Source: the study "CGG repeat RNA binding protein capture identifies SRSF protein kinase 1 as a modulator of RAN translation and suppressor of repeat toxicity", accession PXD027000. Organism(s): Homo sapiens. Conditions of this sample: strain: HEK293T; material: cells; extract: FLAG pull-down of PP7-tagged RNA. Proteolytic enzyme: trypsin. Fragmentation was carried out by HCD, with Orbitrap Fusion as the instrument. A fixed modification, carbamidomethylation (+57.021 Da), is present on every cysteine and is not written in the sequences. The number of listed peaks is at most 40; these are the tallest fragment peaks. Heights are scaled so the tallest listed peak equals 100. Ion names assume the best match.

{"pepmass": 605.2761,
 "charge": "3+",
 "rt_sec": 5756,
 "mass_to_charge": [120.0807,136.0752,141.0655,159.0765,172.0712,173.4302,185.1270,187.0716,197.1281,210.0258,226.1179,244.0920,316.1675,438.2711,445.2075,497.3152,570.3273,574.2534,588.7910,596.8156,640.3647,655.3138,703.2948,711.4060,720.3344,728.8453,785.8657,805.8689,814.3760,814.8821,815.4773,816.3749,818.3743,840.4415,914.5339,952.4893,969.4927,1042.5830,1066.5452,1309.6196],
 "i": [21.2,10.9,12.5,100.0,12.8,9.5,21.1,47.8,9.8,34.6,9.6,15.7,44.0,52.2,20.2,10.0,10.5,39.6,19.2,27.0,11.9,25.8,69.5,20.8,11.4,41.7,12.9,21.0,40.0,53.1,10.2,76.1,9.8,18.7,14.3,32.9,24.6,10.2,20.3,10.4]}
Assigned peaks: 120.0807 [Imm-F] | 159.0765 [a2] | 172.0712 [int(GN)] | 185.1270 [y1] | 187.0716 [b2] | 244.0920 [b3] | 316.1675 [y2] | 445.2075 [y3] | 574.2534 [y4] | 588.7910 [y9-H2O++] | 655.3138 [y10++] | 703.2948 [y5] | 720.3344 [y11-NH3++] | 728.8453 [y11++] | 785.8657 [y12++] | 805.8689 [y13-NH3++] | 814.3760 [y13++] | 814.8821 [y13++ iso1] | 816.3749 [y6] | 952.4893 [y7] | 1066.5452 [y8] | 1309.6196 [y10]
Suggested sequence: DAGNFDQNK(+8)LEEEMR(+10) - 0.99
Formula: C61[13C]12H114N16[15N]6O29S
Precursor error: -0.2 ppm
Matched intensity: 71%
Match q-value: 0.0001
Taxon: Homo sapiens
Order taken from the database: D1-A2, D6-Q7